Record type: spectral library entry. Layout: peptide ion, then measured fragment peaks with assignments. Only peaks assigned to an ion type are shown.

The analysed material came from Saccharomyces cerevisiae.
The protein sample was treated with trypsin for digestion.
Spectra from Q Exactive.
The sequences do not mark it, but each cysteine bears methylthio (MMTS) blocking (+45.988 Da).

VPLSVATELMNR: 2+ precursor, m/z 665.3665
m/z 169.134, height 32, id a2+
m/z 175.119, height 74, id y1+
m/z 197.128, height 51, id b2+
m/z 379.231, height 30, id b4-H2O+
m/z 763.378, height 37, id y6+
m/z 834.407, height 81, id y7+
m/z 933.477, height 37, id y8+
m/z 1020.508, height 100, id y9+
m/z 1133.612, height 44, id y10+
Match confidence: very high, 99%

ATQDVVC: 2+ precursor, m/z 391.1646
m/z 72.081, height 100, id V immonium
m/z 74.060, height 5, id T immonium
m/z 84.045, height 9, id Q-NH3 immonium
m/z 101.071, height 6, id Q immonium
m/z 168.014, height 32, id y1+
m/z 343.160, height 5, id QDV internal
m/z 345.139, height 6, id TQD internal
m/z 398.166, height 3, id b4-H2O+
m/z 416.176, height 15, id b4+
m/z 497.233, height 4, id b5-H2O+
m/z 515.244, height 4, id b5+
Match confidence: high, 85%

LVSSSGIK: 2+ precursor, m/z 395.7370
m/z 72.081, height 38, id V immonium
m/z 84.081, height 7, id K-NH3 immonium
m/z 86.097, height 100, id L/I immonium
m/z 129.102, height 10, id y1-H2O+
m/z 130.086, height 5, id y1-NH3+
m/z 147.112, height 9, id y1+
m/z 185.164, height 63, id a2+
m/z 213.159, height 11, id b2+
m/z 260.196, height 3, id y2+
m/z 317.217, height 3, id y3+
m/z 319.122, height 6, id SSSG internal
m/z 404.251, height 3, id y4+
m/z 491.283, height 4, id y5+
m/z 578.312, height 60, id y6+
m/z 677.381, height 11, id y7+
Match confidence: very high, 99%

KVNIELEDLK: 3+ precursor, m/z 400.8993
m/z 84.045, height 20, id E-H2O immonium
m/z 84.081, height 21, id K-NH3 immonium
m/z 86.097, height 100, id L/I immonium
m/z 102.055, height 23, id E immonium
m/z 129.102, height 16, id y1-H2O+
m/z 130.086, height 5, id y1-NH3+
m/z 147.112, height 13, id y1+
m/z 243.134, height 2, id IE internal
m/z 260.196, height 13, id y2+
m/z 325.186, height 4, id b3-NH3+
m/z 342.214, height 7, id b3+
m/z 358.158, height 8, id LED internal
m/z 375.223, height 6, id y3+
m/z 427.301, height 6, id a4+
m/z 438.268, height 4, id b4-NH3+
m/z 455.294, height 12, id b4+
m/z 504.266, height 8, id y4+
m/z 584.337, height 5, id b5+
m/z 617.346, height 15, id y5+
m/z 728.373, height 4, id y6-H2O+
Match confidence: very high, 99%